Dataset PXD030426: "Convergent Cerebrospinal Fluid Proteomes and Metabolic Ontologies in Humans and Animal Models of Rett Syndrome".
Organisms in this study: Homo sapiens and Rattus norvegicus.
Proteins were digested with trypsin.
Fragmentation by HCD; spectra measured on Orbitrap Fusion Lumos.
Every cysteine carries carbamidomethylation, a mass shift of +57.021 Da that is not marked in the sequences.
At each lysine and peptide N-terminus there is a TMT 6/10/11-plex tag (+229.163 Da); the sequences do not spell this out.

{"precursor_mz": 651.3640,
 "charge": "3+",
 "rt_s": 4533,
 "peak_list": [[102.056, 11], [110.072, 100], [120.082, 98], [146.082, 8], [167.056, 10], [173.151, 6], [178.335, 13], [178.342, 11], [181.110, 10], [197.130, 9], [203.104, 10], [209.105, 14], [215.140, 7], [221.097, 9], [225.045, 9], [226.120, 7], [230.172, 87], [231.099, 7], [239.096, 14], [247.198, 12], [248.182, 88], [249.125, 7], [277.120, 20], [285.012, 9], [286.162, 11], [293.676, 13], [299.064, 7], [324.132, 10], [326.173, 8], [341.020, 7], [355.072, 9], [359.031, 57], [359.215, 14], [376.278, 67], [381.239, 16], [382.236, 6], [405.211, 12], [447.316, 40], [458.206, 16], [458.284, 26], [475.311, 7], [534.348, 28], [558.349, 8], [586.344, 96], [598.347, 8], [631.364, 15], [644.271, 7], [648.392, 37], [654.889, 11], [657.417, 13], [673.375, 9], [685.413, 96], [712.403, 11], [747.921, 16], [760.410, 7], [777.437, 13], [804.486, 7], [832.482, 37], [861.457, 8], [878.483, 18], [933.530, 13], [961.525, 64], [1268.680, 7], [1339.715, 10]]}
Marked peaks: {"120.082": "imm. F", "685.413": "b4", "586.344": "b3", "230.172": "tag ion", "376.278": "y1", "961.525": "b6", "447.316": "y2", "648.392": "y4", "832.482": "b5", "534.348": "y3", "458.284": "b2", "277.120": "int. FE", "878.483": "y6", "631.364": "y4-NH3", "359.215": "b1", "777.437": "y5", "657.417": "a4", "933.530": "a6", "102.056": "imm. E", "203.104": "int. TE-CO", "197.130": "int. IT-H2O", "558.349": "a3", "861.457": "y6-NH3", "760.410": "y5-NH3", "231.099": "int. TE", "215.140": "int. IT", "249.125": "int. FE-CO", "804.486": "a5"}
ID: EVQVFEITENSAK - almost certain
PTMs: only the fixed ones
Molecular formula: C81[13C]8H144N18[15N]2O28
Calculated mass: 1951.0668 Da
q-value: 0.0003
Protein match: Collagen alpha-3(VI) chain (COL6A3, P12111)
Residues: 2994-3006
Precursor neutral mass: 1951.070 Da
Order not shown by the fragments: none